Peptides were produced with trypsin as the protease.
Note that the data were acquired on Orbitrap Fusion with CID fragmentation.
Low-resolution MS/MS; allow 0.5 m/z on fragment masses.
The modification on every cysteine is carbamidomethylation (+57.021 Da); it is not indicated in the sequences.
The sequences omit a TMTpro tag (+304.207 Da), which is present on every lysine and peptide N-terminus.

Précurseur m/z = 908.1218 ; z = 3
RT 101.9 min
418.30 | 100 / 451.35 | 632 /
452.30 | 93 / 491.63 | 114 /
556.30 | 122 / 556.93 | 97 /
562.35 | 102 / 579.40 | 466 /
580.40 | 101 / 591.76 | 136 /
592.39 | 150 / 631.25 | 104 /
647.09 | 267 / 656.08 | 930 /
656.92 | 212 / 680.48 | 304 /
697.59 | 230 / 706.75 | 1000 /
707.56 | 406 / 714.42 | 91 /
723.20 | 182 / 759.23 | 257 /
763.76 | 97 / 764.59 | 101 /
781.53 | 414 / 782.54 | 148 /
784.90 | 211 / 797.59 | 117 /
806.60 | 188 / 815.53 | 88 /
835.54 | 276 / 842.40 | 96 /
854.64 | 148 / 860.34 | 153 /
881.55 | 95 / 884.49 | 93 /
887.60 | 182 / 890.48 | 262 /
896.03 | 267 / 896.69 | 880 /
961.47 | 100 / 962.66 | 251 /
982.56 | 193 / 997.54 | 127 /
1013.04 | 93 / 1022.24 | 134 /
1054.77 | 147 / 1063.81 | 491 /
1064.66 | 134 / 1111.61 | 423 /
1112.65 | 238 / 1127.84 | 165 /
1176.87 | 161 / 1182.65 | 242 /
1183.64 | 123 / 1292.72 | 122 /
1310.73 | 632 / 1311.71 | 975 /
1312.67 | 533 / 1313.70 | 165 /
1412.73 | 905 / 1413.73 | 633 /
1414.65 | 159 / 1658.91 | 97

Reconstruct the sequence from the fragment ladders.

Precursor at m/z 908.1218 and 3+, hence neutral mass 2721.344 Da.

y ladder from the C-terminus, baseline water + proton = 19.018:
y1 451.35: +432.33 = K(+304.21)
y2 579.40: +128.05 = Q
y3 680.48: +101.08 = T
y4 781.53: +101.05 = T
y6 997.54: +216.01 = tentatively D + T, or E + S, order unknown
y7 1112.65: +115.11 = D
y9 1310.73: +198.08 = tentatively P + T, or V + V, order unknown
What remains between the final y ion and the whole peptide (MH+)? 1411.62 = unidentified residues

Reading from the N-terminal end, the b series starts at a proton (1.007):
b1 418.30: +417.29 = L/I with the terminal +304.21
b? 835.54: +417.24 = unidentified residues
b? 982.56: +147.02 = F
b? 1111.61: +129.05 = E
b? 1182.65: +71.04 = A
b? 1311.71: +129.06 = E
b? 1412.73: +101.02 = T

Result: L[417.24 Da]FEAET[198.08 Da]D[216.01 Da]TTQK, incomplete where a mass is shown. Each L may be isoleucine.

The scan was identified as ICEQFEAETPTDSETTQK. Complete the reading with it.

C[Carbamidomethyl]EQ accounts for the 417.24 gap (calc. 417.132).
PT accounts for the 198.08 gap (calc. 198.100).
SE accounts for the 216.01 gap (calc. 216.075).
Total: 2721.330 Da calculated, 2721.344 Da from the precursor.

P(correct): 0.99
Peak labels:
m/z 418.30: b1
m/z 451.35: y1
m/z 452.30: y1 iso1
m/z 556.93: y7++
m/z 579.40: y2
m/z 580.40: y2 iso1
m/z 647.09: y9-H2O++
m/z 656.08: y9++
m/z 680.48: y3
m/z 697.59: y10-H2O++
m/z 706.75: y10++ or b9++
m/z 781.53: y4
m/z 782.54: y4 iso1
m/z 806.60: y12++
m/z 835.54: b4
m/z 854.64: b12-H2O++
m/z 962.66: b14-H2O++
m/z 982.56: b5
m/z 997.54: y6
m/z 1013.04: b15-H2O++
m/z 1022.24: b15++
m/z 1063.81: b16-H2O++
m/z 1111.61: b6
m/z 1112.65: y7
m/z 1182.65: b7
m/z 1183.64: b7 iso1
m/z 1292.72: y9-H2O
m/z 1310.73: y9
m/z 1311.71: b8
m/z 1312.67: b8 iso1
m/z 1412.73: b9
m/z 1413.73: b9 iso1